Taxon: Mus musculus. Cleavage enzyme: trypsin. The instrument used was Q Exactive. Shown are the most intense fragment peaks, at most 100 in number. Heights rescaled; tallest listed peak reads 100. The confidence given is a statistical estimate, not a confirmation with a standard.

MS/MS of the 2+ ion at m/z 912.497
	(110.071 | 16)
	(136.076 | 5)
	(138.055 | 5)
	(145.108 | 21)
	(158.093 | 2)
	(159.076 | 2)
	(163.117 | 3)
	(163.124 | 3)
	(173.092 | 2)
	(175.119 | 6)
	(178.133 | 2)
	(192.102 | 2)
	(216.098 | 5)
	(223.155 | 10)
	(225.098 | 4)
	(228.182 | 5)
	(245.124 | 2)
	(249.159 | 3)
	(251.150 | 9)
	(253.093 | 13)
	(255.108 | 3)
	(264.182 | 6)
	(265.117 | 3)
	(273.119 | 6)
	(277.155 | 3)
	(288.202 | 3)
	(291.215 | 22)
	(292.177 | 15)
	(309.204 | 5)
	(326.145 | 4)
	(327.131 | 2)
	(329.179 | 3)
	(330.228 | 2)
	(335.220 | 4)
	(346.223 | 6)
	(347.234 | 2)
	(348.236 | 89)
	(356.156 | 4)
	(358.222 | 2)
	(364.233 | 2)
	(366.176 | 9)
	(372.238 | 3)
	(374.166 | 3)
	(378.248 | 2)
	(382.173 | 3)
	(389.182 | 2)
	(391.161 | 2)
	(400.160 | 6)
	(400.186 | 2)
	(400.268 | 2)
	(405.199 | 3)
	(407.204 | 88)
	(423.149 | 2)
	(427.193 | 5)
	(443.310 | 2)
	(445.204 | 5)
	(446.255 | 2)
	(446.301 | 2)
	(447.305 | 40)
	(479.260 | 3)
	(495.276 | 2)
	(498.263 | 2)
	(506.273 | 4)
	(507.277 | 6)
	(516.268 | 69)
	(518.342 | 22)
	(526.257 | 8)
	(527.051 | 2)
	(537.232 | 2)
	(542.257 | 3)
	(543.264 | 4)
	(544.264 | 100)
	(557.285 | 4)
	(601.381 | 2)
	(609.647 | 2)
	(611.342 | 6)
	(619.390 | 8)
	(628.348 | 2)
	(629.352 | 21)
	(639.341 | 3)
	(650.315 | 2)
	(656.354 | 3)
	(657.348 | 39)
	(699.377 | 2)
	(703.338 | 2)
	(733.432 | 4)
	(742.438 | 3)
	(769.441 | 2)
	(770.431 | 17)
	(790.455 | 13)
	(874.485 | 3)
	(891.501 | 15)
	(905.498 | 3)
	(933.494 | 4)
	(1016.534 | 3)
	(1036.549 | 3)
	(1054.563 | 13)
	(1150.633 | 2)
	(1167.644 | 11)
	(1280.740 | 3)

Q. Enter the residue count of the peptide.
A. A total of 14 residues.

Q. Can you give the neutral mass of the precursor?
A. The calculation (m/z − 1.00728) × 2 returns 1822.979 Da.

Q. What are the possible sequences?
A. [+144.1021]-FDHILYTGNTAVGK[+144.1021]
Assignment confidence: confident
Alternative assignments: none in contention

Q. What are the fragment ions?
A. 110.071 imm. H, 136.076 imm. Y, 145.108 whole tag, 159.076 int TG, 173.092 int TA, 216.098 int NT, 223.155 int HI-CO, 225.098 int DH-CO, 249.159 int LY-CO, 251.150 int HI, 253.093 int DH, 255.108 int TGN-H2O, 264.182 a(1), 265.117 int YT, 273.119 int TGN, 277.155 int LY, 291.215 y(1), 292.177 b(1), 329.179 int TAVG, 330.228 y(2)-H2O, 348.236 y(2), 364.233 int HIL, 366.176 int DHI, 374.166 int TGNT, 407.204 b(2), 446.255 y(8)++, 447.305 y(3), 479.260 int DHIL, 516.268 a(3), 518.342 y(4), 526.257 b(3)-H2O, 544.264 b(3), 601.381 y(5)-H2O, 619.390 y(5), 629.352 a(4), 639.341 b(4)-H2O, 657.348 b(4), 733.432 y(6), 742.438 a(5), 770.431 b(5), 790.455 y(7), 891.501 y(8), 905.498 a(6), 933.494 b(6), 1016.534 b(7)-H2O, 1036.549 y(9)-H2O, 1054.563 y(9), 1167.644 y(10), 1280.740 y(11)

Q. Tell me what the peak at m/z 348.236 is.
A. m/z 348.236 is due to y(2), that is, the last 2 residues (GK), charge 1+.

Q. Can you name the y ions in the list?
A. y1, y2, y3, y4, y5, y6, y7, y8, y9, y10 and y11.

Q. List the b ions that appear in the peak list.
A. b1, b2, b3, b4, b5 and b6.

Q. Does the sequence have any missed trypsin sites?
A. It has none.